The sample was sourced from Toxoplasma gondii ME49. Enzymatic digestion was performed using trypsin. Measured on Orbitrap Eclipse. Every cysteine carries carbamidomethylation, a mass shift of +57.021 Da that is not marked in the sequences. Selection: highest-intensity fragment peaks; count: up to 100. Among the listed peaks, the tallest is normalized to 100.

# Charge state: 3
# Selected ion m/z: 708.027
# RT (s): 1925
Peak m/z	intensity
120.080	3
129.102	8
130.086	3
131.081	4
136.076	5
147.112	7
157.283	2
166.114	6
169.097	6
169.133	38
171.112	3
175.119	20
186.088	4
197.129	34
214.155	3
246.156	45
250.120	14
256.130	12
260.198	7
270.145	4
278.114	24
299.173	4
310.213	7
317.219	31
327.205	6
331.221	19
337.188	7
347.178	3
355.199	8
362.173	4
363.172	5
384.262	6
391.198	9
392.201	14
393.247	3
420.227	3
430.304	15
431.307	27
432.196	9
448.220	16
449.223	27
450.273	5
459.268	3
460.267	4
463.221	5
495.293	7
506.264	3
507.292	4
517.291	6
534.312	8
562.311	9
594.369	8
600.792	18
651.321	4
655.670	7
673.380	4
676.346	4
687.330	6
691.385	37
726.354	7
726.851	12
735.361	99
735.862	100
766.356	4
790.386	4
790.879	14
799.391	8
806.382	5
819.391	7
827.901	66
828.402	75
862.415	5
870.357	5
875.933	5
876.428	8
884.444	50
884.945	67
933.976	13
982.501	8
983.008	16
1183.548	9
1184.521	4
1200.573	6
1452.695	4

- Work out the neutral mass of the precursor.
  2121.059 Da, calculated as (m/z − 1.00728) × 3.

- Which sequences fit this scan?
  {"SAPVLGQPATPQGGASEAGDRR": "almost certain, 99%"}

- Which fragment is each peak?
  y15^2 13C at 735.86, y15^2 at 735.36, y17^2 13C at 828.40, y18^2 13C at 884.95, y17^2 at 827.90, y18^2 at 884.44, y1 at 175.12, y2 at 331.22, y12^2 at 600.79, y20^2 13C at 983.01, y16-NH3^2 at 790.88, y19^2 at 933.98, b3 at 256.13, y15-NH3^2 at 726.85, y12-NH3 at 1183.55, b4 at 355.20, y20^2 at 982.50, y16^2 at 799.39, y18-NH3^2 13C at 876.43, y17-NH3^2 at 819.39, int(PVLGQ) at 495.29, int(PVL) at 310.21, y15-H2O^2 at 726.35, b4-H2O at 337.19, y12 at 1200.57, a4 at 327.21, y2^2 at 166.11, b5-H2O at 450.27, y18-NH3^2 at 875.93, int(GGA) at 186.09, int(PAT) at 270.15, y15-NH3 at 1452.70, int(LGQ) at 299.17, a2 at 131.08, y7 at 790.39, b6-H2O at 507.29, y13^2 at 651.32

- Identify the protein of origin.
  Uncharacterized protein (TGME49_297690, S8GJZ2), residues 1814 to 1835.

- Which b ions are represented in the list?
  b3 and b4.